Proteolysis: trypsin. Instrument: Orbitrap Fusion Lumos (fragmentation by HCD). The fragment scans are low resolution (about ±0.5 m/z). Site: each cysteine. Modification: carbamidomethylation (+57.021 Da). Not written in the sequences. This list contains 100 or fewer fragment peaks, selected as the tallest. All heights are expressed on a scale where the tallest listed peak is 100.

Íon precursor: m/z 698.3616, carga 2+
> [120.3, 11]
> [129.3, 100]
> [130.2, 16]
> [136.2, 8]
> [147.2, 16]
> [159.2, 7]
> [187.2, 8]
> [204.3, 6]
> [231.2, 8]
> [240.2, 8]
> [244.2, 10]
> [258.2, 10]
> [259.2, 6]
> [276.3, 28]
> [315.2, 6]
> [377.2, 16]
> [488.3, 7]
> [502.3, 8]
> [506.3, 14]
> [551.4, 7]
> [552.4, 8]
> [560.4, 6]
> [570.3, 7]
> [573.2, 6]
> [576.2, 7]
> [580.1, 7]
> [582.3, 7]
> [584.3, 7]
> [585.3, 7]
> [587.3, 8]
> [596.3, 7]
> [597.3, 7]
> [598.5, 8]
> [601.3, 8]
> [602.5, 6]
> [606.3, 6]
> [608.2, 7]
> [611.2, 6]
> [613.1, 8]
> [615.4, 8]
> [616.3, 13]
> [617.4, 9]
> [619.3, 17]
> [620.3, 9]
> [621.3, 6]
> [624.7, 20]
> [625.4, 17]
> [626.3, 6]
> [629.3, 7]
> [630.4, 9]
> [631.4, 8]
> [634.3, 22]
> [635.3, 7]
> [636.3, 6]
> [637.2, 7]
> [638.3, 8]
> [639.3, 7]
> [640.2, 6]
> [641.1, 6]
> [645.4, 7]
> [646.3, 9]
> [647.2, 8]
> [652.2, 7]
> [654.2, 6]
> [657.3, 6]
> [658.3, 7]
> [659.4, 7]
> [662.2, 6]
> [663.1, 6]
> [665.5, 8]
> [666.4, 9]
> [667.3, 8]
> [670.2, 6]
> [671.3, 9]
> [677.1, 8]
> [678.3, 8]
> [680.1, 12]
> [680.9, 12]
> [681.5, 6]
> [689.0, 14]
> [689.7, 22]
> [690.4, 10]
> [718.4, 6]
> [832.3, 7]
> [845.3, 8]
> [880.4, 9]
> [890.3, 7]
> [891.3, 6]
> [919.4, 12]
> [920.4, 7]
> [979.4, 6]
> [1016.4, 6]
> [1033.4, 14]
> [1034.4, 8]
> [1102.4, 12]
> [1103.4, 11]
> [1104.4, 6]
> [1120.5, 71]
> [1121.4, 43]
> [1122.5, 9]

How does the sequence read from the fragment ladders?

Precursor neutral mass is 1394.709 Da (m/z 698.3616, charge state 2+).

The y series is read from the C-terminus and starts from water plus a proton (19.018):
y1 147.2: +128.2 = K/Q
y3 377.2: +230.0 = tentatively D + D, or E + T, or M + V, order unknown
y4 506.3: +129.1 = E
y5 619.3: +113.0 = L/I
y6 718.4: +99.1 = V
y7 832.3: +113.9 = N
y8 919.4: +87.1 = S
y9 1033.4: +114.0 = N
y10 1120.5: +87.1 = S
Last y ion to whole peptide (MH+): 275.2 = tentatively C(+57.02) + D, or F + K/Q, or K/Q + M(+15.99), order unknown

Result: <gap 275.2>SNSNVLE<gap 230.0>(K/Q), incomplete where a mass is shown. L stands for leucine or isoleucine, which have the same mass.

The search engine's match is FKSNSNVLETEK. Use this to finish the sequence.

Gap 275.2 -> FK (275.163)
Gap 230.0 -> TE (230.090)
Its calculated mass is 1394.704 Da, and the precursor gives 1394.709.

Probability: 99%
Assignments: 129.3 -> y1-H2O, 147.2 -> y1, 258.2 -> b2-H2O or y2-H2O, 276.3 -> b2 or y2, 377.2 -> y3, 488.3 -> y4-H2O, 506.3 -> y4, 601.3 -> y5-H2O, 619.3 -> y5, 718.4 -> y6, 832.3 -> y7, 919.4 -> y8, 920.4 -> y8 isotope, 1016.4 -> y9-NH3, 1033.4 -> y9, 1034.4 -> y9 isotope, 1102.4 -> b10-H2O or y10-H2O, 1120.5 -> y10, 1121.4 -> y10 isotope